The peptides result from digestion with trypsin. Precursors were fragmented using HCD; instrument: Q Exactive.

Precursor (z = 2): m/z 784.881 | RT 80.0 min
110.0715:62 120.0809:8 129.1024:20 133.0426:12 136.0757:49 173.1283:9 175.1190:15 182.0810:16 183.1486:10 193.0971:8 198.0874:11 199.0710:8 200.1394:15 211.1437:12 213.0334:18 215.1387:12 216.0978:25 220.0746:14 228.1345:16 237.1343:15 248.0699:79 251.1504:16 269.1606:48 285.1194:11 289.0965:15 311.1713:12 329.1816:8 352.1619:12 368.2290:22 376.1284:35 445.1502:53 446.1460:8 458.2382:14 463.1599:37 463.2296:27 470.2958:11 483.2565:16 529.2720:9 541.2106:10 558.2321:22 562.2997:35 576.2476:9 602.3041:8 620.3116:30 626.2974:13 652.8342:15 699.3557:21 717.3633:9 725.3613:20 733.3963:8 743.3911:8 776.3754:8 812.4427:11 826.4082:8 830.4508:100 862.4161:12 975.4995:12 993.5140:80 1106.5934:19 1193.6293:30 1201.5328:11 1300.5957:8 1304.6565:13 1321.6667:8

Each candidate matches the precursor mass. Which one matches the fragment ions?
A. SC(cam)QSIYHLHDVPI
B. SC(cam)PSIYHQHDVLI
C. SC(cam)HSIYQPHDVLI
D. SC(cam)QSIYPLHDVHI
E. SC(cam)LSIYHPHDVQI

(D)
Looking at matched b and y ions, we get 9 for A, 2 for B, 2 for C, 15 for D and 2 for E.

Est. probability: 0.99
Explained peaks:
| m/z | ion |
|---|---|
| 110.0715 | immonium H |
| 133.0426 | immonium C(cam) |
| 136.0757 | immonium Y |
| 183.1486 | internal-PL-CO |
| 198.0874 | internal-QS-H2O |
| 211.1437 | internal-PL |
| 216.0978 | internal-QS |
| 220.0746 | a2 |
| 237.1343 | internal-VH |
| 248.0699 | b2 |
| 251.1504 | y2-H2O |
| 269.1606 | y2 |
| 289.0965 | internal-C(cam)Q |
| 311.1713 | internal-QSI-H2O |
| 329.1816 | internal-QSI |
| 352.1619 | internal-HDV |
| 368.2290 | y3 |
| 376.1284 | b3 |
| 445.1502 | b4-H2O |
| 463.1599 | b4 |
| 463.2296 | internal-PLHD |
| 483.2565 | y4 |
| 558.2321 | b5-H2O |
| 562.2997 | internal-PLHDV |
| 576.2476 | b5 |
| 602.3041 | y5-H2O |
| 620.3116 | y5 |
| 652.8342 | y11-NH3++ |
| 699.3557 | internal-PLHDVH |
| 733.3963 | y6 |
| 812.4427 | y7-H2O |
| 830.4508 | y7 |
| 975.4995 | y8-H2O |
| 993.5140 | y8 |
| 1106.5934 | y9 |
| 1193.6293 | y10 |
| 1201.5328 | b10 |
| 1300.5957 | b11 |
| 1304.6565 | y11-NH3 |